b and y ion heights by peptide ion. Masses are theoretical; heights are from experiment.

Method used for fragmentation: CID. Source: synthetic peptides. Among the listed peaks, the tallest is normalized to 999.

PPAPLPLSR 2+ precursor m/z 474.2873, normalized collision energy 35
682.425 [999] "y6"; 425.761 [759] "y8 2+"; 341.716 [430] "y6 2+";
850.515 [350] "y8"; 753.462 [290] "y7"; 266.150 [180] "b3";
195.113 [90] "b2"; 377.235 [80] "y7 2+"; 585.372 [60] "y5";
175.119 [50] "y1"; 686.424 [50] "b7"; 262.151 [40] "y2";
375.235 [40] "y3"; 773.456 [30] "b8"; 573.340 [20] "b6";
236.648 [10] "y4 2+"; 293.190 [10] "y5 2+"; 363.203 [10] "b4"

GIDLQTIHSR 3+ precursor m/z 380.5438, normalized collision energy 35
485.259 [999] "y8 2+"; 171.113 [90] "b2"; 427.746 [60] "y7 2+";
286.140 [20] "b3"; 307.174 [10] "y5 2+"; 399.210 [10] "y3"

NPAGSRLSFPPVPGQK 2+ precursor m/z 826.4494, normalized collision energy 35
1223.653 [999] "b12"; 930.479 [629] "b9"; 429.246 [529] "y4";
722.420 [509] "y7"; 783.411 [130] "b8"; 720.902 [120] "y14 2+";
769.428 [120] "y15 2+"; 753.397 [80] "b15 2+"; 625.367 [50] "y6";
1225.705 [50] "y11"; 1377.727 [50] "b14"; 283.140 [40] "b3";
612.330 [40] "b12 2+"; 613.356 [40] "y11 2+"; 685.383 [40] "y13 2+";
689.367 [40] "b14 2+"; 696.379 [40] "b7"; 869.488 [40] "y8";
956.520 [40] "y9"; 1124.585 [40] "b11"; 1369.759 [40] "y13";
583.295 [30] "b6"; 656.872 [30] "y12 2+"; 660.857 [30] "b13 2+";
1027.532 [30] "b10"; 1069.604 [30] "y10"; 1505.786 [30] "b15";
275.171 [20] "y2"; 332.193 [20] "y3"; 465.743 [20] "b9 2+";
514.270 [20] "b10 2+"; 528.314 [20] "y5"; 562.796 [20] "b11 2+";
1440.796 [20] "y14"; 392.209 [10] "b8 2+"; 427.194 [10] "b5";
535.306 [10] "y10 2+"; 1312.737 [10] "y12"; 1320.706 [10] "b13"

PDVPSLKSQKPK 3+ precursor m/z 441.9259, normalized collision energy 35
506.811 [999] "y9 2+"; 613.859 [702] "y11 2+"; 556.345 [621] "y10 2+";
213.087 [459] "b2"; 587.351 [324] "y5"; 312.155 [243] "b3";
358.227 [81] "y6 2+"; 589.332 [81] "b11 2+"; 244.166 [67] "y2";
294.179 [67] "y5 2+"; 414.769 [67] "y7 2+"; 540.806 [67] "b10 2+";
609.324 [67] "b6"; 715.446 [54] "y6"; 369.213 [40] "b7 2+";
372.261 [40] "y3"; 458.285 [40] "y8 2+"; 496.240 [40] "b5";
500.319 [40] "y4"; 737.419 [40] "b7"; 409.208 [27] "b4";
412.729 [27] "b8 2+"; 147.113 [13] "y1"